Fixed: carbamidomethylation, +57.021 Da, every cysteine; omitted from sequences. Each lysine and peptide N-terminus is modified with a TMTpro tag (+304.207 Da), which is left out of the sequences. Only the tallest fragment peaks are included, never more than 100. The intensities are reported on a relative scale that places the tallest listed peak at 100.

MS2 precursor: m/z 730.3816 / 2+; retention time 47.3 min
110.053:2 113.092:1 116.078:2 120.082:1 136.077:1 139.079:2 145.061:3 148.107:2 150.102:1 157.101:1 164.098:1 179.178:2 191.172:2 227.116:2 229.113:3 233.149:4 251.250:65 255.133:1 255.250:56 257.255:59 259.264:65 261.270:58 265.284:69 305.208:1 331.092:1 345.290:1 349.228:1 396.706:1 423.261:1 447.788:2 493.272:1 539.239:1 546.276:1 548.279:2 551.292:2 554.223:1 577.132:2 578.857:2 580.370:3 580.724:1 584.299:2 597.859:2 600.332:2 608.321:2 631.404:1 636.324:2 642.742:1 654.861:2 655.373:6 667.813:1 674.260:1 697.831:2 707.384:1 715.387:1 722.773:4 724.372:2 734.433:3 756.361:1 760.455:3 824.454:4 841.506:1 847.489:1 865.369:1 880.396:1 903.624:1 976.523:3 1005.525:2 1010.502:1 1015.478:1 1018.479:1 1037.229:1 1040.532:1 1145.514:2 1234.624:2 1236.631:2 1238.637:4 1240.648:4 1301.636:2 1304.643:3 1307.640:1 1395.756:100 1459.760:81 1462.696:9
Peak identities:
580.37: y2
608.32: a3
636.32: b3
760.46: y4-CH4SO
824.45: y4
847.49: y5-CH4SO
880.40: b5
1040.53: y6
1459.76: prec
Rank 1: DESPM(+15.99)EK, 90%
Calculated mass: 1458.7521 Da; Precursor mass error: -2.4 ppm; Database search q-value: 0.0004; Measured neutral mass: 1458.749 Da; Residues whose order the peaks leave open: E2-S3, P4-M5, E6-K7

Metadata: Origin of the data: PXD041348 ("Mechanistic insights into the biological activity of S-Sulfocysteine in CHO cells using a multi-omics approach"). The origin of the sample is Cricetulus griseus. The sample: run type: fraction series; strain: CHO-K1 GS; material: cells; extract: tryptic peptides, high pH reversed-phase fraction; fraction: fraction 1. Protease for the digest: trypsin. The instrument used was timsTOF Pro.